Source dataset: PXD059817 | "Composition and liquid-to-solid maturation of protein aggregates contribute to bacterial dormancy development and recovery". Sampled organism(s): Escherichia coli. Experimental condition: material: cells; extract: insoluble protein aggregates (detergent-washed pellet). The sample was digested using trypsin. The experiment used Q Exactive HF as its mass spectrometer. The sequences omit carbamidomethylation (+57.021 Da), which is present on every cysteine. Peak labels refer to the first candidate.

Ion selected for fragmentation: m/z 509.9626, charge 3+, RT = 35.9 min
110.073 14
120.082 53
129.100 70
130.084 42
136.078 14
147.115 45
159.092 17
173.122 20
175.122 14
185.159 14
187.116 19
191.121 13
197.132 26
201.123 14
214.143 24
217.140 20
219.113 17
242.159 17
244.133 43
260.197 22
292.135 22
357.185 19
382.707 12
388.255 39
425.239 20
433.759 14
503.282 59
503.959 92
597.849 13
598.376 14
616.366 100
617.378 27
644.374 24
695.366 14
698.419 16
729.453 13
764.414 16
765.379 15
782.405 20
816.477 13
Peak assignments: y1-NH3 (130.084), y1 (147.115), internal-SL (201.123), y2 (260.197), y4 (388.255), y5 (503.282), p-H2O+++ (503.959), y6 (616.366), b6-NH3 (695.366), y7 (729.453), b7-NH3 (782.405), y8 (816.477)
Sequence: QLDKLNSLLDGALK (99%)
Elemental formula: C67H118N18O22 | Precursor mass error: -0.5 ppm | Intensity explained: 44% | Observed mass: 1526.866 Da